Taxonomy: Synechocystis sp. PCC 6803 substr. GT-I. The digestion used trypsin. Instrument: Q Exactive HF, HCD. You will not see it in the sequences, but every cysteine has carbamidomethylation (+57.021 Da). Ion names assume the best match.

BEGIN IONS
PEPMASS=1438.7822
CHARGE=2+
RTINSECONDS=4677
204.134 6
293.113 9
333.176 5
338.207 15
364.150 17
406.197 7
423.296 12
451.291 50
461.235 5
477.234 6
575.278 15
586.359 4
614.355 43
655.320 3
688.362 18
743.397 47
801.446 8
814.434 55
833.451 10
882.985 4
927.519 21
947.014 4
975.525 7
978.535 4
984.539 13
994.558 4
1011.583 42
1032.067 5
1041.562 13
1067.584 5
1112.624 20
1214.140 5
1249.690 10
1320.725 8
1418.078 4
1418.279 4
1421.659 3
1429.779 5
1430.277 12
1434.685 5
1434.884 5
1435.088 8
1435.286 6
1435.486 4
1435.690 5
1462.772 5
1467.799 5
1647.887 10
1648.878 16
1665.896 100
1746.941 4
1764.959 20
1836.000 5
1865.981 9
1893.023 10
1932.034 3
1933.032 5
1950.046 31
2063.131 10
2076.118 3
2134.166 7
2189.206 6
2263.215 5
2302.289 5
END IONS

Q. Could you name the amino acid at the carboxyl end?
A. Lysine (K)

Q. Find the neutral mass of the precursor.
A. The expression (m/z − 1.00728) × 2 evaluates to 2875.550 Da.

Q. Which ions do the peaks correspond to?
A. 204.134 = y2 +GK, 333.176 = y3 +E, 461.235 = y4 +Q, 575.278 = y5 +N, 688.362 = y6 +L, 801.446 = y7 +I, 1011.583 = y9 +PL, 1112.624 = y10 +T, 1249.690 = y11 +H, 1320.725 = y12 +A, 1467.799 = y13 +F, 1665.896 = y15 +PT, 833.451 = y15++, 1836.000 = y17 +AV, 1893.023 = y18 +G, 947.014 = y18++, 1950.046 = y19 +G, 975.525 = y19++, 2063.131 = y20 +L, 1032.067 = y20++, 2134.166 = y21 +A, 1067.584 = y21++, 2263.215 = y22 +E, 338.207 = b3 +(pyro)-QIL, 451.291 = b4 +L, 614.355 = b5 +Y, 743.397 = b6 +E, 814.434 = b7 +A, 927.519 = b8 +L, 984.539 = b9 +G, 1041.562 = b10 +G, 1865.981 = b18, 2076.118 = b20 +PL, 2189.206 = b21 +I, 2302.289 = b22 +L, 994.558 = y9-NH3, 1647.887 = y15-H2O, 1648.878 = y15-NH3, 1932.034 = y19-H2O, 1933.032 = y19-NH3, 423.296 = a4, 586.359 = a5, 1429.779 = precursor-H2O++, 1430.277 = precursor-NH3++, 293.113 = internal-YE, 364.150 = internal-YEA, 406.197 = internal-LYE, 477.234 = internal-LYEA, 655.320 = internal-PTFAHT

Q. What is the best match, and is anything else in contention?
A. (pyro)-QILLYEALGGAVPTFAHTPLILNQEGK
Conf.: 99%

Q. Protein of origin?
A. Glutamate--tRNA ligase (gltX, Q55778), residues 223 to 249.

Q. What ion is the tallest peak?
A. m/z 1665.896: y15, the last 15 residues (PTFAHTPLILNQEGK), charge 1+.